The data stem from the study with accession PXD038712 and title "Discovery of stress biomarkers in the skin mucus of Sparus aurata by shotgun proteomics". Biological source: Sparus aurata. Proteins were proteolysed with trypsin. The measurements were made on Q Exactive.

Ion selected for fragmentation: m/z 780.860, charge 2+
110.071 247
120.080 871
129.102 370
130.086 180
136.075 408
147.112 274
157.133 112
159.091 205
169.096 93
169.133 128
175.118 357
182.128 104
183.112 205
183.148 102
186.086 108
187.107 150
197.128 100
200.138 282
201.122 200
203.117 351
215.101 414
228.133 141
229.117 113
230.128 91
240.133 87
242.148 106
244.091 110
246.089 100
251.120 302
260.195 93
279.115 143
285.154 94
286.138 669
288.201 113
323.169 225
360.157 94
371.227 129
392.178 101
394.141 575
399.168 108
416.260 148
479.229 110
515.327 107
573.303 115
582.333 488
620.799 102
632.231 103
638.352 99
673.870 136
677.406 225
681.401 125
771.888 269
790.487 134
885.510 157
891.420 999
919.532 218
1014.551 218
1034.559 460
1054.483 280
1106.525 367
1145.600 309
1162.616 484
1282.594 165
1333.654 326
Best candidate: FMDLYPC[+57.0215]SASELK (secure, 99%)
Modified residues: carbamidomethylation on C7; Intensity explained: 34%; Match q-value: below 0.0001; From protein: Cleavage stimulation factor subunit 3 (CSTF3, A0A671VH62); Protein positions: 541-553; Species: Sparus aurata; Measured neutral mass: 1559.705 Da
Matched peaks:
imm. F	120.080
y1-H2O	129.102
y1-NH3	130.086
imm. Y	136.075
y1	147.112
a2	251.120
y2	260.195
b2	279.115
internal MDL	360.157
y3-H2O	371.227
internal DLY	392.178
b3	394.141
internal PC[+57.0215]SASE	632.231
y8	891.420
y9	1054.483
y11	1282.594